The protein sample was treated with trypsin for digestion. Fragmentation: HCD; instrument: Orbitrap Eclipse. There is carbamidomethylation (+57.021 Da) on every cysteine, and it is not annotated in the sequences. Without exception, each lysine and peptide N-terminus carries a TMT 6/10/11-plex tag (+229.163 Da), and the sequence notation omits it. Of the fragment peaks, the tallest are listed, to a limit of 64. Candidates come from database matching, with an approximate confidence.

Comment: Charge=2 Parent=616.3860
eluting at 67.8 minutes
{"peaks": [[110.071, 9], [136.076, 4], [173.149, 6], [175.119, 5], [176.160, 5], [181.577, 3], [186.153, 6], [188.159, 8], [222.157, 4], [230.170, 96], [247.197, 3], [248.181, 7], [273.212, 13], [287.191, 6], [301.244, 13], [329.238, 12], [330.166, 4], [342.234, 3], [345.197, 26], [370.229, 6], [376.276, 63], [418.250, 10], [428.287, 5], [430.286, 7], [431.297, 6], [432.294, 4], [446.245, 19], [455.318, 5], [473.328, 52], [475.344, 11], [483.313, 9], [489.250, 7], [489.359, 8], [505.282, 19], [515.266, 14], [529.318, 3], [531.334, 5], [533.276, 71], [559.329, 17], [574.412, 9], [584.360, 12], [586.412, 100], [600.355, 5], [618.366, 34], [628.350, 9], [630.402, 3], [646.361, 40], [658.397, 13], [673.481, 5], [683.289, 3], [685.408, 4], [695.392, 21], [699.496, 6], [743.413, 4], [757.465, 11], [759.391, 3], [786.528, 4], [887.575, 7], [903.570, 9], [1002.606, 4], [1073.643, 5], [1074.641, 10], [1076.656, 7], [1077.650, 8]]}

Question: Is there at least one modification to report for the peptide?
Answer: No, none to report.

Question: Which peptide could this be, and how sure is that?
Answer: DTSIPLK
Probability: 0.99

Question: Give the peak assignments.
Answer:
mz,ion
586.412,y3
230.170,tag ion
533.276,b3
376.276,y1
646.361,b4
618.366,a4
345.197,b1
446.245,b2
505.282,a3
515.266,b3-H2O
418.250,a2
628.350,b4-H2O
489.359,y2
887.575,y6
699.496,y4
743.413,b5
786.528,y5

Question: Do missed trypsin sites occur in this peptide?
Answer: Zero missed sites.

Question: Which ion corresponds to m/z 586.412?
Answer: The m/z 586.412 peak is y3, meaning the last 3 residues (PLK), charge 1+.

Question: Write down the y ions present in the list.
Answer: y1, y2, y3, y4, y5 and y6.